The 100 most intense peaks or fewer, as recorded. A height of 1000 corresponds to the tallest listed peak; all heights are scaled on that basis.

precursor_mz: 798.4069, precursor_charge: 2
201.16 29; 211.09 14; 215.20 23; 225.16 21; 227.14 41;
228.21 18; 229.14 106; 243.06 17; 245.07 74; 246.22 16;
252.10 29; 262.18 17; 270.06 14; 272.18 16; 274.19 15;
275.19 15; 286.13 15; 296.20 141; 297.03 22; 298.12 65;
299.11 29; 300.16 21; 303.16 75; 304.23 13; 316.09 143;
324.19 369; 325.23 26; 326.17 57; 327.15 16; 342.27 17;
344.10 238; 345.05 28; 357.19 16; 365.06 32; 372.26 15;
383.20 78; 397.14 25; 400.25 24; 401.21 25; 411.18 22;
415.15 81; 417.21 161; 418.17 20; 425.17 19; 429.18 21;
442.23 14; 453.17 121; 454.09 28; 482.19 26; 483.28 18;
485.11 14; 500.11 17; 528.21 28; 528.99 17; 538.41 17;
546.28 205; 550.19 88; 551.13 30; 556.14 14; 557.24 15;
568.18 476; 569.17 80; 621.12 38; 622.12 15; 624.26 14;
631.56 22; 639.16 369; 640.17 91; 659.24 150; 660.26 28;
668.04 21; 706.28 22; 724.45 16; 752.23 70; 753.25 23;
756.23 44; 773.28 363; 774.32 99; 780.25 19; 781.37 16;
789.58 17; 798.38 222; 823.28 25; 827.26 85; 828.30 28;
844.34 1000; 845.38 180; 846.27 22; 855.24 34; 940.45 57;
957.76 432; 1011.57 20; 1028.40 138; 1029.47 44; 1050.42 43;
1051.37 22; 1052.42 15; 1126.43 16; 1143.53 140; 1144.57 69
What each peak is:
y3 +GAR: 303.16
y4 +N: 417.21
y5 +E: 546.28
y6 +L: 659.24
y7 +N: 773.28
y8 +A: 844.34
y10 +AI: 1028.40
y11 +D: 1143.53
b2 +[-17.0265]-QL: 225.16
b3 +V: 324.19
b4 +E: 453.17
b5 +D: 568.18
b6 +A: 639.16
b7 +I: 752.23
b8 +A: 823.28
b10 +NL: 1050.42
y2-17: 229.14
y5-18: 528.21
y7-17: 756.23
y8-17: 827.26
y9-17: 940.45
b5-18: 550.19
b6-18: 621.12
a3: 296.20
y4 M+1: 418.17
b4 M+1: 454.09
b5 M+1: 569.17
b6 M+1: 640.17
y6 M+1: 660.26
b7 M+1: 753.25
y7 M+1: 774.32
y8-17 M+1: 828.30
y8 M+1: 845.38
y10 M+1: 1029.47
b10 M+1: 1051.37
y11 M+1: 1144.57
Candidate: [-17.0265]-QLVEDAIANLENGAR (very high, 99%)
PTMs: cyclisation to pyroglutamate on the N-terminus
Elemental formula: C67H110N20O25
Calculated mass: 1594.7951 Da
Precursor error: +2.6 ppm
Bonds covered: 11 of 14
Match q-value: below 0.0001
Observed mass: 1594.799 Da
Order taken from the database: Q1-L2, G13-R15

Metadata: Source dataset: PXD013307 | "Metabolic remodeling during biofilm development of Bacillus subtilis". Organism of origin: Bacillus subtilis subsp. subtilis NCIB 3610 = ATCC 6051 = DSM 10. The sample: strain: NCIB 3610; material: pellicle biofilm cells; time: 28 h. The digest was prepared with trypsin. The peptide ions were fragmented by HCD. Fragment m/z values are accurate only to about 0.5.